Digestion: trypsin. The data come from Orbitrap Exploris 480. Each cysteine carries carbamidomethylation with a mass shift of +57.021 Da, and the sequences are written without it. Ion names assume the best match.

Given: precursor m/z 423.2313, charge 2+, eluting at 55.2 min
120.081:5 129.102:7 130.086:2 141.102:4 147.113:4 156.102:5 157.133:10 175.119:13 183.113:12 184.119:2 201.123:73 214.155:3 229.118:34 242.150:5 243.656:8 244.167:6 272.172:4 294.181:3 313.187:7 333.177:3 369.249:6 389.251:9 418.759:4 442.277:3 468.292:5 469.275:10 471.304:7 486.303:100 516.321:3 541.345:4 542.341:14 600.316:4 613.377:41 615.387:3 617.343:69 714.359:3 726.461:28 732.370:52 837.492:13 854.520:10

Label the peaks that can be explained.
y1 175.119; a2 201.123; b2 229.118; y4^2 243.656; y3 389.251; y4-H2O 468.292; y4-NH3 469.275; y4 486.303; y5-NH3 600.316; y5 617.343; y6-H2O 714.359; y6 732.370

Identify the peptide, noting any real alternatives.
LDMPTIR [0.95]
Another precursor seems to contribute: DIALQIAAAKPR, charge 3, m/z 422.92; its peaks: y2 272.172; y4 471.304; y5 542.341; y6 613.377; y7 726.461; y8 854.520